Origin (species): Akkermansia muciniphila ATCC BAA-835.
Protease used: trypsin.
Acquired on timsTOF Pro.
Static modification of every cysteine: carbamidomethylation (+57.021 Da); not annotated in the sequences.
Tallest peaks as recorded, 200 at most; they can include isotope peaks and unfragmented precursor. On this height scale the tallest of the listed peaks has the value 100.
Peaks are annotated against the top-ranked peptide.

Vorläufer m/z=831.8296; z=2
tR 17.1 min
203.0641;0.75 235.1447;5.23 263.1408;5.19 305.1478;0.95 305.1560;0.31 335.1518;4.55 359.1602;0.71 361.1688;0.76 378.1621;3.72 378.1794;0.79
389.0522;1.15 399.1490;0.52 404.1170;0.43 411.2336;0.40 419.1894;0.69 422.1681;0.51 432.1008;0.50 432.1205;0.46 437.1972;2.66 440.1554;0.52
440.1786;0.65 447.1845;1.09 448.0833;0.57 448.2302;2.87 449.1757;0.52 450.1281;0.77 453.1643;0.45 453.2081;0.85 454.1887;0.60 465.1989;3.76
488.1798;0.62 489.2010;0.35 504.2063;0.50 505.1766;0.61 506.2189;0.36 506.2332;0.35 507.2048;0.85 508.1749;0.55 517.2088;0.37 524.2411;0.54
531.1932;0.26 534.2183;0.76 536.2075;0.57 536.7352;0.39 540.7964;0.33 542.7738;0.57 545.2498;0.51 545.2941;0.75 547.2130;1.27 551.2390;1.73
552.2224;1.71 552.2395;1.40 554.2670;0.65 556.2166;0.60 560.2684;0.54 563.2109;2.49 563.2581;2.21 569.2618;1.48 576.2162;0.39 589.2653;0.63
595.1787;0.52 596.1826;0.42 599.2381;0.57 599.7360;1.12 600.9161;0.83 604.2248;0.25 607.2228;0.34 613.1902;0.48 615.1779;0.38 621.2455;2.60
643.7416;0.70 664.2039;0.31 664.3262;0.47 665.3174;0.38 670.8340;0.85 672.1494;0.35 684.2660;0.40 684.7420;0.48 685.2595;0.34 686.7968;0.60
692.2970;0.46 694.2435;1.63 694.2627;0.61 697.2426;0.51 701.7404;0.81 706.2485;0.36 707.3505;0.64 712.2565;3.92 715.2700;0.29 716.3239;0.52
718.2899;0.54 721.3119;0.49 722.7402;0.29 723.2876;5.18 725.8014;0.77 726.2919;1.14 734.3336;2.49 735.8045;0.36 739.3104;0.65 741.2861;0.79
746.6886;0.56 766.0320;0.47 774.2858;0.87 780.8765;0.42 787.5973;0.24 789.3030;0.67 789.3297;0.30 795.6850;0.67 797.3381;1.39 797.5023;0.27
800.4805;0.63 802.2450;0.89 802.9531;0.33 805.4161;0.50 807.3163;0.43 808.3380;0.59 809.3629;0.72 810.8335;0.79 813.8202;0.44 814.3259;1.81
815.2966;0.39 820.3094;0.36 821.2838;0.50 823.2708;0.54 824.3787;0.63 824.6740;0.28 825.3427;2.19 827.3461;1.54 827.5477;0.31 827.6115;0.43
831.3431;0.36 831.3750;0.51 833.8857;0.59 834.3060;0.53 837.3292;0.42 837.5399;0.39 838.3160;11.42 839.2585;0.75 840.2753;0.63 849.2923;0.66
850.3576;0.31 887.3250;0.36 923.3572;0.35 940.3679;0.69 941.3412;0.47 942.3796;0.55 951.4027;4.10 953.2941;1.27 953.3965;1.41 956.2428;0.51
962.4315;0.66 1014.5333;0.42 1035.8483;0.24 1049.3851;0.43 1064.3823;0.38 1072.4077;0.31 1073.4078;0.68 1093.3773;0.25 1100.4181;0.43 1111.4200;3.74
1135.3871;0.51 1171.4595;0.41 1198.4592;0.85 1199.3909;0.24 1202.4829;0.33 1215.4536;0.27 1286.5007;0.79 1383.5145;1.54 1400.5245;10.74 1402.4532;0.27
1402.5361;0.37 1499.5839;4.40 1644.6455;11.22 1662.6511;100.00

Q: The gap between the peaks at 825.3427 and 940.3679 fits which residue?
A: Between the peaks lies a gap of 115.0252, matching aspartate (D), for which the residue mass is 115.0269.

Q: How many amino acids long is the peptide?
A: The peptide has 13 residues.

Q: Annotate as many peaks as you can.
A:
335.1518	y2
448.2302	y3
563.2581	y4
723.2876	y5
838.3160	y6
951.4027	y7
1111.4200	y8
556.2166	y8^2
1198.4592	y9
599.7360	y9^2
1400.5245	y11
1499.5839	y12
263.1408	b2
378.1621	b3
465.1989	b4
552.2224	b5
712.2565	b6
825.3427	b7
940.3679	b8
1100.4181	b9
545.2498	y4-H2O
706.2485	y5-NH3
820.3094	y6-H2O
821.2838	y6-NH3
547.2130	y8-H2O^2
1383.5145	y11-NH3
741.2861	y12-H2O^2
447.1845	b4-H2O
534.2183	b5-H2O
694.2435	b6-H2O
807.3163	b7-H2O
235.1447	a2
684.2660	a6
1072.4077	a9
1662.6511	precursor
450.1281	internal-DSSC

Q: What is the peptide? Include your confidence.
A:
1. YVDSSCIDCDLCR (99%)

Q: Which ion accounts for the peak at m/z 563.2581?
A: The ion at m/z 563.2581 is y4, corresponding to the last 4 residues (DLCR), charge 1+.

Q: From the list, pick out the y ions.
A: y2, y3, y4, y5, y6, y7, y8, y9, y11 and y12.

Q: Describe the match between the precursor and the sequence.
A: Calculation gives m/z 831.8315, hence an error of -2.2 ppm.

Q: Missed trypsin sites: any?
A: Zero missed sites.